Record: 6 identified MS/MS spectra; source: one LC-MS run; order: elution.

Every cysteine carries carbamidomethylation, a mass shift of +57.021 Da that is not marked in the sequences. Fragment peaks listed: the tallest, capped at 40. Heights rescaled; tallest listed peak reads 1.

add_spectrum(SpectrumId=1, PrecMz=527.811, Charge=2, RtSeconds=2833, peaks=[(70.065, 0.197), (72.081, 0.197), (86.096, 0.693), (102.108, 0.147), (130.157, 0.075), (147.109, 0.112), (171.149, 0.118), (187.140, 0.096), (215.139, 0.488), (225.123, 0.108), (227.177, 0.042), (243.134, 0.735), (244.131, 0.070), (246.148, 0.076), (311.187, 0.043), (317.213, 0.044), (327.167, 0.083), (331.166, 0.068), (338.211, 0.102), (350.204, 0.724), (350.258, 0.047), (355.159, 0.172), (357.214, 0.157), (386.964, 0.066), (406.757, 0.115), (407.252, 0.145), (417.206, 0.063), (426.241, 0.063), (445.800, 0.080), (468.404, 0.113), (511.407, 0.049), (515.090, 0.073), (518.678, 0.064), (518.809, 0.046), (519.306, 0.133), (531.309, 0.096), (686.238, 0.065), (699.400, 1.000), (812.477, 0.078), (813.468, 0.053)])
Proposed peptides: {"EILPAGEVVK": "very likely, 90%"}
Modifications: none | Share of listed intensity explained: 69%
Fragment ions: 70.065 Imm-P, 72.081 Imm-V, 86.096 Imm-L/I, 215.139 a2, 225.123 b2-H2O, 243.134 b2, 338.211 b3-H2O, 350.204 y7 2+, 355.159 internal PAGE, 518.809 precursor-H2O 2+, 519.306 precursor-NH3 2+, 531.309 y5, 699.400 y7, 812.477 y8

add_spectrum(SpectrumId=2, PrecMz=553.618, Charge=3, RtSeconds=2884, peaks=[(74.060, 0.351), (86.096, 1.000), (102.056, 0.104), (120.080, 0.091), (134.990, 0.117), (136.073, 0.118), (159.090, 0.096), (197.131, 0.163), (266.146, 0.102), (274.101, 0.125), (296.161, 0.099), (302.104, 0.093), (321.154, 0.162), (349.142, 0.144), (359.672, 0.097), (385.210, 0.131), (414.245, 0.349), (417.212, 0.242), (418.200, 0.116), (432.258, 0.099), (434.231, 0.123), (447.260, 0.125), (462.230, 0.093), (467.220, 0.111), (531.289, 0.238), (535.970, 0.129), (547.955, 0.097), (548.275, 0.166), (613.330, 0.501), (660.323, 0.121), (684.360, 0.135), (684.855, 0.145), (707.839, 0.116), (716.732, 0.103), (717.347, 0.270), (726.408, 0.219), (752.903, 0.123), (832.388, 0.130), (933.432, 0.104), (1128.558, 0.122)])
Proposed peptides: {"RIDVELTDGELENR": "near certain, 99%"}
Modifications: none | Share of listed intensity explained: 52%
Fragment ions: 74.060 Imm-T, 86.096 Imm-L/I, 102.056 Imm-E, 266.146 y4 2+, 274.101 internal TDG, 418.200 y3, 467.220 y8 2+, 531.289 y4, 613.330 b5, 660.323 y5, 717.347 y6, 726.408 b6, 832.388 y7, 933.432 y8, 1128.558 b10

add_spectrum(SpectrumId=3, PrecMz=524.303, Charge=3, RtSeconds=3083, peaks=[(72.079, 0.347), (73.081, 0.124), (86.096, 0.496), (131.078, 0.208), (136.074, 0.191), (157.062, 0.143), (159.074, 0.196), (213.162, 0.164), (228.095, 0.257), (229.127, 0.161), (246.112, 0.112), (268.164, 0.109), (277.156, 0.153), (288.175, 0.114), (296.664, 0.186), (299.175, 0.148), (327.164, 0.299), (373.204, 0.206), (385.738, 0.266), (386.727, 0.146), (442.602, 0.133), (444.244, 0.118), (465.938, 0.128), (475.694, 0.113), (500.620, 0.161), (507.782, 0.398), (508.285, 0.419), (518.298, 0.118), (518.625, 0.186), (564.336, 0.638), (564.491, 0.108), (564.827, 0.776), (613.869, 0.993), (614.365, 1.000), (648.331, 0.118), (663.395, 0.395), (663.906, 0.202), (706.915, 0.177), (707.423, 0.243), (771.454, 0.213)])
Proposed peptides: {"ASSVVISGTDIIRPR": "very likely, 90%"}
Modifications: none | Share of listed intensity explained: 53%
Fragment ions: 72.079 Imm-V, 86.096 Imm-L/I, 159.074 b2, 228.095 b3-H2O, 246.112 b3, 327.164 b4-H2O, 442.602 y12 3+, 444.244 b5, 500.620 y14 3+, 507.782 y9 2+, 508.285 y9 2+ isotope, 518.298 precursor-H2O 3+, 518.625 precursor-NH3 3+, 564.336 y10 2+, 613.869 y11 2+, 663.395 y12 2+, 706.915 y13 2+, 707.423 y13 2+ isotope

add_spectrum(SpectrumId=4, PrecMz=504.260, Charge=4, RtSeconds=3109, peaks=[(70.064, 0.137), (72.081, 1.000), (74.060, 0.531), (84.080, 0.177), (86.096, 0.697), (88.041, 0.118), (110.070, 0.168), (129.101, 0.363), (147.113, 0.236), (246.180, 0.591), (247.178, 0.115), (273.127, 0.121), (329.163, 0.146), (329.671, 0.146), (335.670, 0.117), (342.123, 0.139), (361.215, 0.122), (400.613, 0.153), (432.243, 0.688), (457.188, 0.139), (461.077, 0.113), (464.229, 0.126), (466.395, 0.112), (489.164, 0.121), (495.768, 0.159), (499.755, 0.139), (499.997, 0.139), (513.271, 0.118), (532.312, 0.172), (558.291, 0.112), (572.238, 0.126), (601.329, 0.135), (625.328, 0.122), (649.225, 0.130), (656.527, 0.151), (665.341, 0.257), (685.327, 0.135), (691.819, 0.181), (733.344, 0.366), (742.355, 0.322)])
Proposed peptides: {"GTHFEIEVKPEDTVADVK": "very likely, 90%"}
Modifications: none | Share of listed intensity explained: 68%
Fragment ions: 70.064 Imm-P, 72.081 Imm-V, 74.060 y1 2+, 84.080 Imm-K-NH3, 86.096 Imm-L/I, 110.070 Imm-H, 129.101 y1-H2O, 147.113 y1, 246.180 y2, 361.215 y3, 432.243 y4, 499.755 precursor-H2O 4+, 499.997 precursor-NH3 4+, 572.238 b5, 665.341 y12 2+, 685.327 b6, 733.344 b13-H2O 2+, 742.355 b13 2+

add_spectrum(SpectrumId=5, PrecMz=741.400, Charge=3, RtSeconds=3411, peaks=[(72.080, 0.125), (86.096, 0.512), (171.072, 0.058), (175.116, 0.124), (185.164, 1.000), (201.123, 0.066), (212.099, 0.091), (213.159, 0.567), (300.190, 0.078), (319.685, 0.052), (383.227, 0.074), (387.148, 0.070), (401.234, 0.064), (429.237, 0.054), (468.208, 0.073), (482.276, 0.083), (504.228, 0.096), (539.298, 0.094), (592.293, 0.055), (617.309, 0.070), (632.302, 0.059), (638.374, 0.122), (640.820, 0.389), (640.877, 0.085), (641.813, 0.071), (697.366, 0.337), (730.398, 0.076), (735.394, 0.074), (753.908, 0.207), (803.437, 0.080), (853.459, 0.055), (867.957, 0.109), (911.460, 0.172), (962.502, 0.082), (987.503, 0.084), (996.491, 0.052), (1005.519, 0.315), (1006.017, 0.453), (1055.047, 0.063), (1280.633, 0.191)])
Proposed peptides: {"LVSTSEVILPNSENTVGGHLR": "near certain, 99%"}
Modifications: none | Share of listed intensity explained: 86%
Fragment ions: 72.080 Imm-V, 86.096 Imm-L/I, 175.116 y1, 185.164 a2, 201.123 internal TV, 213.159 b2, 300.190 b3, 319.685 y6 2+, 383.227 b4-H2O, 401.234 b4, 482.276 y4, 539.298 y5, 592.293 y11 2+, 617.309 b6, 632.302 y12-NH3 2+, 638.374 y6, 640.820 y12 2+, 697.366 y13 2+, 735.394 precursor-H2O 3+, 753.908 y14 2+, 803.437 y15 2+, 853.459 y8, 867.957 y16 2+, 911.460 y17 2+, 1005.519 y19 2+, 1006.017 y19 2+ isotope, 1055.047 y20 2+, 1280.633 y12

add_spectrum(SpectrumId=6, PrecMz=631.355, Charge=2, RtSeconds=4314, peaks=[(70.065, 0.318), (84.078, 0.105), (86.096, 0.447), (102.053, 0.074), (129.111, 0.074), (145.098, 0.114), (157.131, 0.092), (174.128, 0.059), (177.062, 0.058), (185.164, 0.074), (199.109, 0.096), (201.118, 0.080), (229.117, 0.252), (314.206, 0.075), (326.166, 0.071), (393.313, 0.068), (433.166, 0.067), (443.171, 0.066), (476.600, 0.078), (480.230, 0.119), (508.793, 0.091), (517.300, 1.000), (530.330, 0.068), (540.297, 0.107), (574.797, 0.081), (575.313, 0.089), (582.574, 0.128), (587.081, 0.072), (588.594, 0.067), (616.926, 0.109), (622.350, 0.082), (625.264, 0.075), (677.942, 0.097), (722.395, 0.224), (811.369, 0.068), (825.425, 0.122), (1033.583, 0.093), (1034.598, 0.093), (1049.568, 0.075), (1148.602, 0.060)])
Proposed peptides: {"LDPTIYDALIK": "very likely, 90%"}
Modifications: none | Share of listed intensity explained: 58%
Fragment ions: 70.065 Imm-P, 84.078 Imm-K-NH3, 86.096 Imm-L/I, 201.118 a2, 229.117 b2, 326.166 b3, 508.793 y9-NH3 2+, 517.300 y9 2+, 540.297 b5, 574.797 y10 2+, 622.350 precursor-H2O 2+, 722.395 y6, 1033.583 y9, 1148.602 y10

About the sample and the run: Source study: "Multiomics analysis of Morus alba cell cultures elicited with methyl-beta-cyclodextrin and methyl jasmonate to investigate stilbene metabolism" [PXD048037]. The sample comes from Morus alba. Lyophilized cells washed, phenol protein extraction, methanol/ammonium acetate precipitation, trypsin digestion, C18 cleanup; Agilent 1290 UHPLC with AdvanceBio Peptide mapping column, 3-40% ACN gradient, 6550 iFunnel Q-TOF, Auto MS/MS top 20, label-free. Conditions of this sample: material: suspension culture cells; extract: total protein, phenol extraction, tryptic digest; time: 72 h. Peptides were generated by digestion with trypsin. The measurements used 6550 iFunnel Q-TOF LC/MS as the mass spectrometer and CID for fragmentation.